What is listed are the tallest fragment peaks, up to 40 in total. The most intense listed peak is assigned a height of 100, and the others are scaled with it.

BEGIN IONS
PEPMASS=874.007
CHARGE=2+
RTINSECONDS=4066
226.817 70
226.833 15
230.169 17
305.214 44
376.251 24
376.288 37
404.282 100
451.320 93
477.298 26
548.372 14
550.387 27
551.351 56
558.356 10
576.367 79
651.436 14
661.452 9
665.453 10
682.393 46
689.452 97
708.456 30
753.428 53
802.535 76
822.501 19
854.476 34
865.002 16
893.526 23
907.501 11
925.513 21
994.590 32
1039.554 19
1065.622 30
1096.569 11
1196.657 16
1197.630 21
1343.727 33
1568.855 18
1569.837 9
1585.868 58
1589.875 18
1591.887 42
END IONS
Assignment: [TMTpro]-VFMATANGTVK[TMTpro]
ID confidence: secure, 99%
Modified residues: a TMTpro tag on the N-terminus and a TMTpro tag on K11 | Theoretical neutral mass: 1745.9995 Da | Order not fixed by the main ion series: none
Interpreted peaks: tag ion at 305.214, a1 at 376.288, b1 at 404.282, y1 at 451.320, y2 at 550.387, b2 at 551.351, y3 at 651.436, b3 at 682.393, y4 at 708.456, b4 at 753.428, y5 at 822.501, b5 at 854.476, prec-H2O²⁺ at 865.002, b6-H2O at 907.501, b6 at 925.513, y7 at 994.590, b7 at 1039.554, y8 at 1065.622, b8 at 1096.569, y9 at 1196.657, b9 at 1197.630, y10 at 1343.727

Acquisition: Digestion protease: trypsin. Tandem mass spectra were obtained on Orbitrap Fusion Lumos.